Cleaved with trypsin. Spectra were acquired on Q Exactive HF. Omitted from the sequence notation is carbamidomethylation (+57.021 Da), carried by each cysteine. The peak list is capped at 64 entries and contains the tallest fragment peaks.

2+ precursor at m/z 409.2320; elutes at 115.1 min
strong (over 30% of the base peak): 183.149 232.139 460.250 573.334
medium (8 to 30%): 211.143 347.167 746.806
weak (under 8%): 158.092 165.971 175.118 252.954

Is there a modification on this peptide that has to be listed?
Yes. On the peptide: deamidation on N5.

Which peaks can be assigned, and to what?
175.118 = y1 +R, 232.139 = y2 +G, 347.167 = y3 +N(+0.98), 460.250 = y4 +L, 573.334 = y5 +L, 158.092 = y1-NH3, 183.149 = int PL-CO, 211.143 = int PL

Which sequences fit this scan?
FPLLN(+0.98)GR, probability 0.99